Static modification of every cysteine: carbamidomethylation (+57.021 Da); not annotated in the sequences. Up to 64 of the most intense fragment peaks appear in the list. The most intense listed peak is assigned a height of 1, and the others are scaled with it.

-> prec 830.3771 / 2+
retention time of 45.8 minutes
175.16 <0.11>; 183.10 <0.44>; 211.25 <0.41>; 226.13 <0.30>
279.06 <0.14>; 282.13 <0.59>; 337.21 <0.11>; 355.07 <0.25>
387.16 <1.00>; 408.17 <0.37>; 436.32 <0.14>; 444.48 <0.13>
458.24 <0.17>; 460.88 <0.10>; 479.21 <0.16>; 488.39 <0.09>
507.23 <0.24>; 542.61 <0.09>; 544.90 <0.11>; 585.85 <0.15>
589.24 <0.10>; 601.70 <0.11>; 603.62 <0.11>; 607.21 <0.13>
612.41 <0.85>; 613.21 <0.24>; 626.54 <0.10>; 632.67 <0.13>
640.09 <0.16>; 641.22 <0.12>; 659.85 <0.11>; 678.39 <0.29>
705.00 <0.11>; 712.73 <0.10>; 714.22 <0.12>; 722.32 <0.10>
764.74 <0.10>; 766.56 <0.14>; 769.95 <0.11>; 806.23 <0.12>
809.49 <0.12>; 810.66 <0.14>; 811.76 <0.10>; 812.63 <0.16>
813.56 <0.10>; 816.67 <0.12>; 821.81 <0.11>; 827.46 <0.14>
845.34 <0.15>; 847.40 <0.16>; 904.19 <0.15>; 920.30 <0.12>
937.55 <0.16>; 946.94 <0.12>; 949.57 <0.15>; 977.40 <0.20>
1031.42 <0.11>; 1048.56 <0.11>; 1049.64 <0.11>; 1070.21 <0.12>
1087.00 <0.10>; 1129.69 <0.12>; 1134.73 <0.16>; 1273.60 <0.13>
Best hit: MM(ox)EAQAQGGQPGAPLAS (toss-up); else M(ox)MEAQAQGGQPGAPLAS (toss-up)
Same sequence; the site is what is uncertain.
Protein: Protein-export protein SecB (secB, A0A1S1P824)
Position in protein: 152-168
Measured neutral mass: 1658.740 Da
Fragment ions under the best match:
y4: 387.16
y7: 612.41
b3: 408.17
b6: 678.39
y7+i: 613.21
y5: 458.24
b4: 479.21
b8-18: 845.34
b2: 279.06
b5: 607.21
b13: 1273.60
b7: 806.23
b9: 920.30
b10: 1048.56
b10-17: 1031.42
b5-18: 589.24

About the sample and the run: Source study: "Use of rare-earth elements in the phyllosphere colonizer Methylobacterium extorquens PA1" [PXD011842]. The sample material stems from Methylorubrum extorquens PA1. The sample: strain: PA1; material: bacterial cells; setting: in planta (Arabidopsis thaliana phyllosphere). Cleaved with trypsin. Recorded with HCD fragmentation (instrument: Orbitrap Fusion). Fragment m/z values are accurate only to about 0.5.